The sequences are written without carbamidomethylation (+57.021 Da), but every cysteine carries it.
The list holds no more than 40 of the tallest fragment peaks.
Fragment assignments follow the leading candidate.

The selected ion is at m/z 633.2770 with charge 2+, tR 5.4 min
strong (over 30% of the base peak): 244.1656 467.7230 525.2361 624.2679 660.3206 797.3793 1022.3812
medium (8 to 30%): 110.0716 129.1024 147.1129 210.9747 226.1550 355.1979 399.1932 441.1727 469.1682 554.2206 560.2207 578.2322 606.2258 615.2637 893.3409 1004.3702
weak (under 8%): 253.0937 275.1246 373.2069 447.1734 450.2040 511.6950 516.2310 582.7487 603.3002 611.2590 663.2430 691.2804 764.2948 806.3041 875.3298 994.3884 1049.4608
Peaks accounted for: 147.1129 is y1; 244.1656 is y2; 373.2069 is y3; 603.3002 is y5; 660.3206 is y6; 797.3793 is y7; 399.1932 is y7^2; 467.7230 is y8^2; 1049.4608 is y9; 525.2361 is y9^2; 582.7487 is y10^2; 469.1682 is b4; 606.2258 is b5; 663.2430 is b6; 764.2948 is b7; 893.3409 is b8; 447.1734 is b8^2; 1022.3812 is b9; 511.6950 is b9^2; 560.2207 is b10^2; 129.1024 is y1-H2O; 226.1550 is y2-H2O; 355.1979 is y3-H2O; 516.2310 is y9-H2O^2; 875.3298 is b8-H2O; 1004.3702 is b9-H2O; 441.1727 is a4; 578.2322 is a5; 994.3884 is a9; 624.2679 is prec-H2O^2; 253.0937 is int(DH); 275.1246 is int(HH); 110.0716 is immonium H
Sequence: TDDHHGTEEPK (0.99)
Calculated mass: 1264.5320 Da
Mass error: +5.9 ppm
Backbone bonds with an ion: 10 of 10
Protein match: Zinc finger protein 281 (ZNF281, Q9Y2X9)
Residues: 203-213
Observed mass: 1264.539 Da

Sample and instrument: Organism: Homo sapiens. Sample details: strain: U2OS; material: cells; method: Q Exactive HF; fraction: F0. The protease here was trypsin. Fragment ions were generated by HCD.